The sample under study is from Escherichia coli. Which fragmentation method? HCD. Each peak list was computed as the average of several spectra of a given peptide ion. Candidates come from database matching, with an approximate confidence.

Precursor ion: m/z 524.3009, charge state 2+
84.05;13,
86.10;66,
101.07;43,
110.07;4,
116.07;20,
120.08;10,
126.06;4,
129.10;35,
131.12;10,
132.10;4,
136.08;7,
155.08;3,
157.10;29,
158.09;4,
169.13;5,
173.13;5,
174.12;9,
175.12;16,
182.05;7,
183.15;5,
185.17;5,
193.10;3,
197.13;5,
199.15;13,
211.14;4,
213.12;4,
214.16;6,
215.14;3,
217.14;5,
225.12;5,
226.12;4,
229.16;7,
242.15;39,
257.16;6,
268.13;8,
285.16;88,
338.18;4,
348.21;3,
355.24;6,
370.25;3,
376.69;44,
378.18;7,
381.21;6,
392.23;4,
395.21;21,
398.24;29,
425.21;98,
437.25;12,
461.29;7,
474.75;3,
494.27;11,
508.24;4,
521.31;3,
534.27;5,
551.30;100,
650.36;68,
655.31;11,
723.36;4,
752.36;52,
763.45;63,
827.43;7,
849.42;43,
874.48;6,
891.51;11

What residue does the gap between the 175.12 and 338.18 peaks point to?
A residue mass of 163.06, that of tyrosine (Y), matches the observed gap of 163.06.

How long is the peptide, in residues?
The peptide has 9 residues.

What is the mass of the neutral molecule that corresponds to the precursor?
In daltons, 1046.587, from (m/z − 1.00728) × 2.

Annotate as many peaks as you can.
551.30 [y5] | 285.16 [b2] | 650.36 [y6] | 86.10 [immonium L/I] | 763.45 [y7] | 101.07 [immonium Q] | 242.15 [int. QL] | 129.10 [a1] | 157.10 [b1] | 398.24 [b3] | 395.21 [y3] | 175.12 [y1] | 84.05 [immonium Q-NH3] | 891.51 [y8] | 494.27 [y4] | 268.13 [b2-NH3] | 136.08 [immonium Y] | 378.18 [y3-NH3] | 257.16 [a2] | 214.16 [int. QL-CO] | 381.21 [b3-NH3] | 874.48 [y8-NH3] | 534.27 [y5-NH3] | 338.18 [y2] | 158.09 [y1-NH3] | 370.25 [a3]

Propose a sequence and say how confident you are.
1) [Carbamyl]-LQLVGVGYR (prob. 99%)